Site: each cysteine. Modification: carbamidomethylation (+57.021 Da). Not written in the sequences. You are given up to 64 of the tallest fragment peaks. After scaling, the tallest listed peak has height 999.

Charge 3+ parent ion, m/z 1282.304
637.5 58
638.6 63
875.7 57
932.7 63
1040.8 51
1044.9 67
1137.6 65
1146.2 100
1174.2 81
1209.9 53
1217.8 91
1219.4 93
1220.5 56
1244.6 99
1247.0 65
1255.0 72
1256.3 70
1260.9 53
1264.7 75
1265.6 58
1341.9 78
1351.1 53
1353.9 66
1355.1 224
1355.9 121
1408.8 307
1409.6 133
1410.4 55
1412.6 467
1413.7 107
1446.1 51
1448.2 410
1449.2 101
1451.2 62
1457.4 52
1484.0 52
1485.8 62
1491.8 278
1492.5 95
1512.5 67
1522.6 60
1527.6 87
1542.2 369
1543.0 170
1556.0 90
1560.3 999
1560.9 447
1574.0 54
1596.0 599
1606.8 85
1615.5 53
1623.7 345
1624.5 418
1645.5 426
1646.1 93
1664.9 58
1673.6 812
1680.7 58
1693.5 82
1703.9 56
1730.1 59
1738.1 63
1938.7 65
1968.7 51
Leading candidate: TGDLIVYTSADPVLQ(deam)IAAHEDIIPLEELYDICEK - 30%
Peak labels:
875.7: y14(2+)
1219.4: b23(2+)
1355.1: y23(2+)
1408.8: y11
1409.6: y11 13C
1412.6: y24(2+)
1448.2: y25(2+)
1491.8: y26(2+)
1542.2: y27(2+)
1623.7: y28(2+)
1673.6: y29(2+)
1730.1: y30(2+)

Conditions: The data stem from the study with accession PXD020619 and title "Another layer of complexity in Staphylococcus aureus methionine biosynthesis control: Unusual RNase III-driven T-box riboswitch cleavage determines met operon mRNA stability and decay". Sample organism: Staphylococcus aureus subsp. aureus str. Newman. Proteolysis: trypsin. Fragmentation | CID. MS2 resolution: low (0.5 m/z tolerance).